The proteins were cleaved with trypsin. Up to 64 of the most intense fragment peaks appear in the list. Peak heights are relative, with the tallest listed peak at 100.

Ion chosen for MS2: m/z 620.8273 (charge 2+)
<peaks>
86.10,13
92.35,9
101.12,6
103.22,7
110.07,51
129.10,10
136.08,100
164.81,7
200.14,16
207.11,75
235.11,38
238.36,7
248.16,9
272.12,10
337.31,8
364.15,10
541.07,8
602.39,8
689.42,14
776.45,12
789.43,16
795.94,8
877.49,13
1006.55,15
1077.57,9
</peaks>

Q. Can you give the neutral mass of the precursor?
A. From (m/z − 1.00728) × 2 we get 1239.640 Da.

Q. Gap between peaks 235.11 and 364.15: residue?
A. The peaks are 129.04 apart, matching glutamate (E) with residue mass 129.04.

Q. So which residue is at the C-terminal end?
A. That is lysine (K).

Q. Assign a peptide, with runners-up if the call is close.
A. YAETSSGALLTK
Probability correct: 99%

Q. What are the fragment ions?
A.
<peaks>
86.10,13 imm. L/I
92.35,9 unassigned
101.12,6 unassigned
103.22,7 unassigned
110.07,51 unassigned
129.10,10 y1-H2O
136.08,100 imm. Y
164.81,7 unassigned
200.14,16 unassigned
207.11,75 a2
235.11,38 b2
238.36,7 unassigned
248.16,9 y2
272.12,10 unassigned
337.31,8 unassigned
364.15,10 b3
541.07,8 unassigned
602.39,8 y6
689.42,14 y7
776.45,12 y8
789.43,16 unassigned
795.94,8 unassigned
877.49,13 y9
1006.55,15 y10
1077.57,9 y11
</peaks>